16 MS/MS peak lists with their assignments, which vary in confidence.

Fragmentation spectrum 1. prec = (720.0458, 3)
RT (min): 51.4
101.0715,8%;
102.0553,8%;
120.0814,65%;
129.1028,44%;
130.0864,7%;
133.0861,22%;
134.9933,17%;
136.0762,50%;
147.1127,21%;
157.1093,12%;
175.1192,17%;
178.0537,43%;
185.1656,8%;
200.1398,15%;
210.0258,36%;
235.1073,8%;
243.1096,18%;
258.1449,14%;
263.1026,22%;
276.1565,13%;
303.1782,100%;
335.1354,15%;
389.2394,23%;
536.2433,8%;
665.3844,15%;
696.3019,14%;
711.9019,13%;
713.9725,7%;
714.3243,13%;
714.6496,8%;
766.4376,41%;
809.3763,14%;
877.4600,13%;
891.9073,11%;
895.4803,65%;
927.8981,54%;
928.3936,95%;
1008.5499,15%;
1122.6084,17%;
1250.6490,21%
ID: (+43.01)-FDVAGYIVGANIETYLLEK [99%]
Modifications: carbamylation on the N-terminus | Chemical formula: C100H152N22O31 | Precursor mass error: +7.5 ppm | Matched intensity: 47%
Peak identities:
102.0553 immonium E
120.0814 immonium F
129.1028 y(1)-18
130.0864 y(1)-17
136.0762 immonium Y
147.1127 y(1)
243.1096 int GAN
258.1449 y(2)-18
276.1565 y(2)
389.2394 y(3)
665.3844 y(5)
696.3019 b(6)
766.4376 y(6)
809.3763 b(7)
877.4600 y(16)^2+
895.4803 y(7)
1008.5499 y(8)
1122.6084 y(9)
1250.6490 y(11)

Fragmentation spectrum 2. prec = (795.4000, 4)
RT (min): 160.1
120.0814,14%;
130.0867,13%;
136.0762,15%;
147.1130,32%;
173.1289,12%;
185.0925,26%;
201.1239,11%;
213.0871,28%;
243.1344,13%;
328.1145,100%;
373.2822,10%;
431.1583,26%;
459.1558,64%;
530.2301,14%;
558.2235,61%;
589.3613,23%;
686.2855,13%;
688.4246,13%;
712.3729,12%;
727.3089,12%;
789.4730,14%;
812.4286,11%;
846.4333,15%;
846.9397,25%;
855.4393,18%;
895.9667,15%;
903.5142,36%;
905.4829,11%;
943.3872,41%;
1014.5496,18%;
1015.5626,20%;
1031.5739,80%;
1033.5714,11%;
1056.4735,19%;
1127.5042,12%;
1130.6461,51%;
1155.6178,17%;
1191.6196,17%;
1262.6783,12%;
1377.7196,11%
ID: (-17.03)-QTGNKVHAIQC(+57.02)DVRDPDMVQNTVSELIK [90%]
Modifications: cyclisation to pyroglutamate on the N-terminus and carbamidomethylation on C11 | Chemical formula: C133H220N40O46S2 | Precursor mass error: +5.1 ppm | Matched intensity: 53%
Peak identities:
130.0867 y(1)-17
147.1130 y(1)
185.0925 a(2)
213.0871 b(2)
328.1145 int DPD
373.2822 y(3)
459.1558 int DPDM
589.3613 y(5)
688.4246 y(6)
789.4730 y(7)
903.5142 y(8)
1014.5496 y(9)-17
1031.5739 y(9)
1130.6461 y(10)

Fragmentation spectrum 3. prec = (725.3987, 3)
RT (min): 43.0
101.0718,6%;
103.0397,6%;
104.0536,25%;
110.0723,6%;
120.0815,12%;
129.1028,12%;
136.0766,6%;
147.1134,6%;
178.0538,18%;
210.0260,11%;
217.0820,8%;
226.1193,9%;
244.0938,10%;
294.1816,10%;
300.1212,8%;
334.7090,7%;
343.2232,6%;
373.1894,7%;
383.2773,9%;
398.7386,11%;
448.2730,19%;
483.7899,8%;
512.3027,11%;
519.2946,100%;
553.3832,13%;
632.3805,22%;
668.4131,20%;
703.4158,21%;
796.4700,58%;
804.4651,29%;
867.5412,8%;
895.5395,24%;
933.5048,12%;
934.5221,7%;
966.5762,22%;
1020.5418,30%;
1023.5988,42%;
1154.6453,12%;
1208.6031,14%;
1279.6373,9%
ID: RIIGLDQVAGMSETALPGAFK [99%]
Modifications: none | Chemical formula: C96H160N26O29S | Precursor mass error: +8.2 ppm | Matched intensity: 90%
Peak identities:
101.0718 immonium Q
104.0536 immonium M
120.0815 immonium F
129.1028 y(1)-18
147.1134 y(1)
217.0820 int SE
226.1193 int PGA
244.0938 int DQ
294.1816 y(2)
334.7090 b(6)^2+
373.1894 int PGAF
383.2773 b(3)
398.7386 b(7)^2+
448.2730 b(8)^2+
483.7899 b(9)^2+
512.3027 b(10)^2+
519.2946 y(5)
553.3832 b(5)
632.3805 y(6)
668.4131 b(6)
703.4158 y(7)
796.4700 b(7)
804.4651 y(8)
867.5412 a(8)
895.5395 b(8)
933.5048 y(9)
966.5762 b(9)
1020.5418 y(10)
1023.5988 b(10)
1154.6453 b(11)
1208.6031 y(12)
1279.6373 y(13)

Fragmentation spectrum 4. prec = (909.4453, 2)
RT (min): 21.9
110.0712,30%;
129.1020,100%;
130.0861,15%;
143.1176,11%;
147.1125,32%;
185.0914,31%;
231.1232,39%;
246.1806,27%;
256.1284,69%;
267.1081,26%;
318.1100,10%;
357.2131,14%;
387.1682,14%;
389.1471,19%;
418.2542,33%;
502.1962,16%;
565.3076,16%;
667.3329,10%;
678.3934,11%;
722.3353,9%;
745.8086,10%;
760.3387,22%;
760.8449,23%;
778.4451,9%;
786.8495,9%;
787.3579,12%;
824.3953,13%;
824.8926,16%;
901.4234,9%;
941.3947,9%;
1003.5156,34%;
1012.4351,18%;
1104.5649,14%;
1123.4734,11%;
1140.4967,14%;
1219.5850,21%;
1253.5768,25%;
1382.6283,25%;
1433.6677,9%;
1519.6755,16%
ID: GIKHELQANC(+57.02)YEEVK [99%]
Modifications: carbamidomethylation on C10 | Chemical formula: C78H124N22O26S | Precursor mass error: -1.0 ppm | Matched intensity: 64%
Peak identities:
110.0712 immonium H
129.1020 y(1)-18
130.0861 y(1)-17
143.1176 a(2)
147.1125 y(1)
246.1806 y(2)
267.1081 int HE
357.2131 y(3)-18
418.2542 b(4)-18
565.3076 b(5)
667.3329 y(5)
678.3934 b(6)
722.3353 b(12)^2+
760.3387 y(12)^2+
760.8449 y(12)^2+ isotope
786.8495 b(13)^2+
787.3579 b(13)^2+ isotope
824.3953 y(13)^2+
824.8926 y(13)^2+ isotope
941.3947 y(7)
1012.4351 y(8)
1123.4734 y(9)-17
1140.4967 y(9)
1253.5768 y(10)
1382.6283 y(11)
1519.6755 y(12)

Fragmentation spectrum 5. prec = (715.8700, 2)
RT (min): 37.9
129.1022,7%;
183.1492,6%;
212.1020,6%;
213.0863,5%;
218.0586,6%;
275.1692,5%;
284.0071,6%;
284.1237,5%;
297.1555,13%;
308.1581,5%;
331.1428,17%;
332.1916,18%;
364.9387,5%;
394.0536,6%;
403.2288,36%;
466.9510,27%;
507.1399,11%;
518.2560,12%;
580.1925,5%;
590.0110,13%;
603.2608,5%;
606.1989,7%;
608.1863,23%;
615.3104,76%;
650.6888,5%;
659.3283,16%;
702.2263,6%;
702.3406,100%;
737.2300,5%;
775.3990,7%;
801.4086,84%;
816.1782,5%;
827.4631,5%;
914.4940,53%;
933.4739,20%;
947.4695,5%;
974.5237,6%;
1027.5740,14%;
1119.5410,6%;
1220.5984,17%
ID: KN(+0.98)C(+57.02)IIVSPDAGGAK [98%]
Modifications: deamidation on N2 and carbamidomethylation on C3 | Chemical formula: C60H103N17O21S | Precursor mass error: +1.3 ppm | Matched intensity: 62%
Peak identities:
129.1022 y(1)-18
213.0863 int PD
275.1692 y(3)
284.1237 int PDA
308.1581 y(7)^2+
332.1916 y(4)
403.2288 y(5)
518.2560 y(6)
615.3104 y(7)
702.3406 y(8)
801.4086 y(9)
914.4940 y(10)
1027.5740 y(11)

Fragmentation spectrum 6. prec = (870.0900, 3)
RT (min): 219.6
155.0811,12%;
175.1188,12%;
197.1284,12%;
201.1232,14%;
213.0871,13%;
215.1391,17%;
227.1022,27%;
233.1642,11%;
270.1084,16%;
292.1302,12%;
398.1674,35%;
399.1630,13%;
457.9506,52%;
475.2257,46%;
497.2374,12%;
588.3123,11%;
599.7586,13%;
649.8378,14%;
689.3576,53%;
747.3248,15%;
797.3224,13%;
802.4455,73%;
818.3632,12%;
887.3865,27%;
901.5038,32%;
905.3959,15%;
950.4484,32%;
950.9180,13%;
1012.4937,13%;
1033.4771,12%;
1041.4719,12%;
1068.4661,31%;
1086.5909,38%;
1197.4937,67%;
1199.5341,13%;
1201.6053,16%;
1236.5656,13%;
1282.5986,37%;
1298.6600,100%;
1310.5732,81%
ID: (+42.01)-ASSSSVEKSYELPDGQVITIGNER [90%]
Modifications: acetylation on the N-terminus | Chemical formula: C110H178N30O43 | Precursor mass error: -7.0 ppm | Matched intensity: 50%
Peak identities:
175.1188 y(1)
197.1284 int IT-18
213.0871 int PD
215.1391 int IT
270.1084 b(3)-18
398.1674 int PDGQ
475.2257 y(4)
497.2374 int PDGQV
588.3123 y(5)
649.8378 y(12)^2+
689.3576 y(6)
802.4455 y(7)
901.5038 y(8)
1068.4661 b(10)
1086.5909 y(10)
1201.6053 y(11)
1298.6600 y(12)

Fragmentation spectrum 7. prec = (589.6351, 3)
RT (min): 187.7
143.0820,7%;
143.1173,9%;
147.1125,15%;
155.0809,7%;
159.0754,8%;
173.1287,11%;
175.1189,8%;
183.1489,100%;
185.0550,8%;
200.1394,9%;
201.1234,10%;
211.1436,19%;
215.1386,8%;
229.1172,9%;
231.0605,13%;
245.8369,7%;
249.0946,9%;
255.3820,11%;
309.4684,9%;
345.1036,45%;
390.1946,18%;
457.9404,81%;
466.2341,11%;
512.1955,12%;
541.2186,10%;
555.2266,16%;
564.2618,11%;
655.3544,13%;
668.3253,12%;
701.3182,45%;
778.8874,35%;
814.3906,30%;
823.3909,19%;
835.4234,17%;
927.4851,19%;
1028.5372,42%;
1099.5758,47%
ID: PLN(+0.98)DNIATLLHQSSDK [65%]; else PLNDN(+0.98)IATLLHQSSDK [30%]
Localization is not certain.
Peak identities (first sequence):
147.1125 y(1)
183.1489 a(2)
201.1234 int LN(+0.98)-28
211.1436 b(2)
215.1386 int TL
229.1172 int LN(+0.98)
231.0605 int N(+0.98)D
345.1036 int N(+0.98)DN
564.2618 y(5)
668.3253 b(6)
701.3182 y(6)
778.8874 y(14)^2+
823.3909 b(8)-17
835.4234 y(15)^2+
927.4851 y(8)
1028.5372 y(9)
1099.5758 y(10)

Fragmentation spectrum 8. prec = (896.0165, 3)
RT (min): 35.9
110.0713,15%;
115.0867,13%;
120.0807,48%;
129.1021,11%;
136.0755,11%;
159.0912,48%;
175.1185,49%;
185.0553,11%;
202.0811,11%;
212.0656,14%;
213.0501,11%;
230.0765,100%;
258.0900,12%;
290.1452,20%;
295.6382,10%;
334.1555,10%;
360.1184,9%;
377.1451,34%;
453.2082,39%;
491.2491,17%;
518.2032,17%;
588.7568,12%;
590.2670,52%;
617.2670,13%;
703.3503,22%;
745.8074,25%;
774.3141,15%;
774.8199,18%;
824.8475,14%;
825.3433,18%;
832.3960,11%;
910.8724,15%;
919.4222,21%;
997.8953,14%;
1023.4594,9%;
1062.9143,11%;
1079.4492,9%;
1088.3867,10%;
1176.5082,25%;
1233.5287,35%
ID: (+43.01)-DNFWEMGDTGPC(+57.02)GPC(+57.02)SEIHYDR [99%]
Modifications: carbamylation on the N-terminus, carbamidomethylation on C12 and carbamidomethylation on C15 | Chemical formula: C112H156N32O40S3 | Precursor mass error: -1.6 ppm | Matched intensity: 66%
Peak identities:
110.0713 immonium H
120.0807 immonium F
136.0755 immonium Y
159.0912 immonium W
175.1185 y(1)
258.0900 int PC(+57.02)
290.1452 y(2)
295.6382 y(4)^2+
334.1555 int FW
453.2082 y(3)
588.7568 y(9)^2+
590.2670 y(4)
617.2670 y(10)^2+
703.3503 y(5)
745.8074 y(12)^2+
774.3141 y(13)^2+
774.8199 y(13)^2+ isotope
824.8475 y(14)^2+
825.3433 y(14)^2+ isotope
832.3960 y(6)
910.8724 y(16)^2+
919.4222 y(7)
1079.4492 y(8)
1176.5082 y(9)
1233.5287 y(10)

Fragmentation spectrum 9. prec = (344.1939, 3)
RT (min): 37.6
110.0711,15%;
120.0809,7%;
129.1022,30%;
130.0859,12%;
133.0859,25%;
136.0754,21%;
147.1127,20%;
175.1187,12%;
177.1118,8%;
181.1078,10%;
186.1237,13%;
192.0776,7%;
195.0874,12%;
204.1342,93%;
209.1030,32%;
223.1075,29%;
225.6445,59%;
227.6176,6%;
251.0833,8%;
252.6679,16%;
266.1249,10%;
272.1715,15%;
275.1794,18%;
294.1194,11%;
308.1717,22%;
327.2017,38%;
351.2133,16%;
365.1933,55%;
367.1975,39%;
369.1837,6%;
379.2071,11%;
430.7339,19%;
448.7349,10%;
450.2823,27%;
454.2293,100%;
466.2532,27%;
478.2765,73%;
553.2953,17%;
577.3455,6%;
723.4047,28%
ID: VAHGIVSYGK [99%]
Modifications: none | Chemical formula: C47H75N13O13 | Precursor mass error: -0.8 ppm | Matched intensity: 71%
Peak identities:
110.0711 immonium H
129.1022 y(1)-18
130.0859 y(1)-17
136.0754 immonium Y
147.1127 y(1)
181.1078 int AH-28
186.1237 y(2)-18
195.0874 int HG
204.1342 y(2)
209.1030 int AH
227.6176 y(4)^2+
266.1249 int AHG
308.1717 b(3)
365.1933 b(4)
367.1975 y(3)
379.2071 int AHGI
430.7339 y(8)^2+
450.2823 a(5)
454.2293 y(4)
466.2532 y(9)^2+
478.2765 b(5)
553.2953 y(5)
577.3455 b(6)
723.4047 y(7)

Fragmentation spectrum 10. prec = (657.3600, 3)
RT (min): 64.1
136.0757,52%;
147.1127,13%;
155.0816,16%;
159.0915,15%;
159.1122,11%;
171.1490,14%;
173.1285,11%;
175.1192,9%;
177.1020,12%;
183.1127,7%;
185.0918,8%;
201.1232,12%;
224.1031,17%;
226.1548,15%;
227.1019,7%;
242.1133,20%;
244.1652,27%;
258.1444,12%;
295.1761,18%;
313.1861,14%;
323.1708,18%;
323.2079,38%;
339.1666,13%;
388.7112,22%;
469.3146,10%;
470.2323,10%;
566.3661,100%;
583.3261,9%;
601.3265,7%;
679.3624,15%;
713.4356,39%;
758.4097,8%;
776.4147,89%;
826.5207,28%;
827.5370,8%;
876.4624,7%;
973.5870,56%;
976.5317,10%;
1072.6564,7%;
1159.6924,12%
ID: (+42.01)-APEFLGGPSVFLFPPKPK [90%]
Modifications: acetylation on the N-terminus | Chemical formula: C98H144N20O23 | Precursor mass error: -6.7 ppm | Matched intensity: 48%
Peak identities:
147.1127 y(1)
183.1127 a(2)
224.1031 int GPS-18
226.1548 y(2)-18
242.1133 int GPS
244.1652 y(2)
323.2079 int PPK
469.3146 y(4)
566.3661 y(5)
713.4356 y(6)
826.5207 y(7)
973.5870 y(8)
1072.6564 y(9)
1159.6924 y(10)

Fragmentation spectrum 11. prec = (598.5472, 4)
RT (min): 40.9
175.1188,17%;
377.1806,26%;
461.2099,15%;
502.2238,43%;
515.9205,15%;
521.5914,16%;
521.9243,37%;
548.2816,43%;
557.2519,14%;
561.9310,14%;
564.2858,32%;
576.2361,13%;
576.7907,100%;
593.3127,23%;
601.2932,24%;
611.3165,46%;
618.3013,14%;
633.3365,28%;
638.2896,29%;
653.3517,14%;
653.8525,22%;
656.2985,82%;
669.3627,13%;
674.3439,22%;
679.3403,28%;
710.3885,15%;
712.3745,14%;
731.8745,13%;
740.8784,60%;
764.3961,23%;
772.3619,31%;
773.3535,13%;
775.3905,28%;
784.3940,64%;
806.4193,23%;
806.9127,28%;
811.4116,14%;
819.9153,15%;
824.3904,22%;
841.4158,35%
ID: RDTEPGPASGGTLGPSGEEAPRPR [90%]
Modifications: none | Chemical formula: C98H159N33O37 | Precursor mass error: +0.9 ppm | Matched intensity: 52%
Peak identities:
175.1188 y(1)
377.1806 b(7)^2+
502.2238 b(4)
548.2816 y(10)^2+
576.7907 y(11)^2+
633.3365 y(12)^2+
638.2896 b(6)-18
656.2985 b(6)
712.3745 y(14)^2+
731.8745 y(15)-18^2+
740.8784 y(15)^2+
775.3905 y(16)-18^2+
784.3940 y(16)^2+
819.9153 y(17)^2+
824.3904 b(8)

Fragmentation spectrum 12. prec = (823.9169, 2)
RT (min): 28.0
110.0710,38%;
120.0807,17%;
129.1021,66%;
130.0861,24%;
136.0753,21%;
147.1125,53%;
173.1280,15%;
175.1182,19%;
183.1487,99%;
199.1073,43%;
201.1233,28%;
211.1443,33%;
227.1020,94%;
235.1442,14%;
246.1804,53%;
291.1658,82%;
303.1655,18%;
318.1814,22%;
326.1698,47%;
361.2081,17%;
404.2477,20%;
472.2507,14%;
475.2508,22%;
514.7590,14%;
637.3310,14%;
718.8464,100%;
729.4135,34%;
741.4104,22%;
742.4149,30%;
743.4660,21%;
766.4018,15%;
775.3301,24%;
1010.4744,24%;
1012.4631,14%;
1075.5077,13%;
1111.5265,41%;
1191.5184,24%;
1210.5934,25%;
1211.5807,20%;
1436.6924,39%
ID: PLPEVTDEYKNDVK [99%]
Modifications: none | Chemical formula: C73H115N17O26 | Precursor mass error: -0.4 ppm | Matched intensity: 64%
Peak identities:
129.1021 y(1)-18
130.0861 y(1)-17
136.0753 immonium Y
147.1125 y(1)
173.1280 int VT-28
183.1487 a(2)
199.1073 int PE-28
201.1233 int VT
211.1443 b(2)
227.1020 int PE
246.1804 y(2)
326.1698 int PEV
361.2081 y(3)
475.2508 y(4)
718.8464 y(12)^2+
766.4018 y(6)
1010.4744 y(8)
1111.5265 y(9)
1210.5934 y(10)
1436.6924 y(12)

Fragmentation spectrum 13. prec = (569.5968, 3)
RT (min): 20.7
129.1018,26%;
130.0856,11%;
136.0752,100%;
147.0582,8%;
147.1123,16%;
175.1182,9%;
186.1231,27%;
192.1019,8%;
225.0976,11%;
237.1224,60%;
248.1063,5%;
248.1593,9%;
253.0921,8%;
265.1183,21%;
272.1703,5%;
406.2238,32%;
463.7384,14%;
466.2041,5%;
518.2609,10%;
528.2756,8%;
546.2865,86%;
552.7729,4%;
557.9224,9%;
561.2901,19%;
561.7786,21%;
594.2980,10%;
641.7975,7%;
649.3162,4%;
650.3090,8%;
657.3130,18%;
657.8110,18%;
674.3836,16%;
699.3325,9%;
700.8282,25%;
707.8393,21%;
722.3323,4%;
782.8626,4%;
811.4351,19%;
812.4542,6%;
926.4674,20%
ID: (+42.01)-TYTC(+57.02)NVDHKPSNTK [99%]
Modifications: acetylation on the N-terminus and carbamidomethylation on C4 | Chemical formula: C71H111N21O26S | Precursor mass error: -2.6 ppm | Matched intensity: 75%
Peak identities:
129.1018 y(1)-18
130.0856 y(1)-17
136.0752 immonium Y
147.1123 y(1)
225.0976 int DH-28
237.1224 int YT-28
248.1593 y(2)
253.0921 int DH
265.1183 int YT
406.2238 y(7)^2+
463.7384 y(8)^2+
466.2041 int NVDH
528.2756 y(5)-18
546.2865 y(5)
561.2901 y(10)-18^2+
561.7786 y(10)-17^2+
641.7975 y(11)-17^2+
650.3090 y(11)^2+
674.3836 y(6)
700.8282 y(12)^2+
811.4351 y(7)
926.4674 y(8)

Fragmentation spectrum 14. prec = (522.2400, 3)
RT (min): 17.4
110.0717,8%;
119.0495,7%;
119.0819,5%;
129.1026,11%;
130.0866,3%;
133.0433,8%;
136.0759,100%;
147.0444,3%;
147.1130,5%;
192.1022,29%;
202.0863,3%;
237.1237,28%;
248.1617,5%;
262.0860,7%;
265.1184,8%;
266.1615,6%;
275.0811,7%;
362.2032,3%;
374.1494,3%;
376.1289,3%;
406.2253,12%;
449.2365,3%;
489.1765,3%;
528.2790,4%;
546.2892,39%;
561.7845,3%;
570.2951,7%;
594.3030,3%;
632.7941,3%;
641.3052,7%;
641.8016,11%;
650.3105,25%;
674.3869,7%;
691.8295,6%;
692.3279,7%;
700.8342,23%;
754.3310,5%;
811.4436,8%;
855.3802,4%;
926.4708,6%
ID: YTC(+57.02)NVDHKPSNTK with an M+1 precursor [90%]
Modifications: carbamidomethylation on C3 | Chemical formula: C65H102N20O23S | Matched intensity: 86%
Peak identities:
110.0717 immonium H
129.1026 y(1)-18
130.0866 y(1)-17
133.0433 immonium C(cam)
136.0759 immonium Y
147.1130 y(1)
237.1237 a(2)
248.1617 y(2)
262.0860 int TC(+57.02)
265.1184 b(2)
266.1615 int HK
275.0811 int C(+57.02)N
362.2032 y(3)
374.1494 int C(+57.02)NV
376.1289 int TC(+57.02)N
406.2253 y(7)^2+
449.2365 y(4)
489.1765 int C(+57.02)NVD
528.2790 y(5)-18
546.2892 y(5)
561.7845 y(10)-17^2+
570.2951 y(10)^2+
641.3052 y(11)-18^2+
641.8016 y(11)-17^2+
650.3105 y(11)^2+
674.3869 y(6)
691.8295 y(12)-18^2+
692.3279 y(12)-17^2+
700.8342 y(12)^2+
811.4436 y(7)
926.4708 y(8)

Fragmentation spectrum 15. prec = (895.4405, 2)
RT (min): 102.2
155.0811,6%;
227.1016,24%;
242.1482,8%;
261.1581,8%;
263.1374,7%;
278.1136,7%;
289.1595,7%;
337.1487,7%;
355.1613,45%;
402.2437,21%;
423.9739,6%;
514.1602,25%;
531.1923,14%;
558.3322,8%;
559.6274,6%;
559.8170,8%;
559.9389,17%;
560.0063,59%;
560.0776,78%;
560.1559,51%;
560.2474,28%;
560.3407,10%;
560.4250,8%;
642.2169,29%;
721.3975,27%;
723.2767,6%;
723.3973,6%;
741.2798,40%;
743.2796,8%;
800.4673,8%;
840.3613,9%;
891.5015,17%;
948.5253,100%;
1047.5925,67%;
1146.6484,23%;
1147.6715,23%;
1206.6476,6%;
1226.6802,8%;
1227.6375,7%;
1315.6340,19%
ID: Q(+0.98)C(+57.02)PEQVVGGIYGVLNR [40%]; else QC(+57.02)PEQ(+0.98)VVGGIYGVLNR [35%]; else QC(+57.02)PEQVVGGIYGVLNR with an M+1 precursor [15%]
Peak identities (first sequence):
289.1595 y(2)
337.1487 int PEQ-18
355.1613 int PEQ
402.2437 y(3)
558.3322 y(5)
721.3975 y(6)
891.5015 y(8)
948.5253 y(9)
1047.5925 y(10)
1146.6484 y(11)

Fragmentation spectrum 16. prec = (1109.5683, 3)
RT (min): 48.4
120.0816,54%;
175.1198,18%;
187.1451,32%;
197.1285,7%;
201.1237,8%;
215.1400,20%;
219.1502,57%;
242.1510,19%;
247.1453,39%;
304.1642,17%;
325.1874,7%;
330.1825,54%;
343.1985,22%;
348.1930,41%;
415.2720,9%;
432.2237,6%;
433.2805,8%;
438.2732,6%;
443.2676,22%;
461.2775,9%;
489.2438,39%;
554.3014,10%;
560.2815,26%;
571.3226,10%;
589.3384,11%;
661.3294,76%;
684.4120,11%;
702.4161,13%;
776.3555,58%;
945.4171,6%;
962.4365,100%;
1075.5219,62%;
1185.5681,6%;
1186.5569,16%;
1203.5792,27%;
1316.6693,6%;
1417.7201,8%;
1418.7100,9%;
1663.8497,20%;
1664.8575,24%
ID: (+42.01)-IDFLSKTMYLEDRTVRLQLWDTAGQER [90%]
Modifications: acetylation on the N-terminus | Chemical formula: C147H232N40O46S | Precursor mass error: +2.0 ppm | Matched intensity: 66%
Peak identities:
120.0816 immonium F
175.1198 y(1)
201.1237 int LS
242.1510 int LQ
304.1642 y(2)
330.1825 int FLS-18
348.1930 int FLS
432.2237 y(3)
489.2438 y(4)
560.2815 y(5)
661.3294 y(6)
776.3555 y(7)
945.4171 y(8)-17
962.4365 y(8)
1075.5219 y(9)
1185.5681 y(10)-18
1186.5569 y(10)-17
1203.5792 y(10)
1316.6693 y(11)
1663.8497 p^2+

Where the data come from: Sample: Homo sapiens. Fragmentation used: HCD.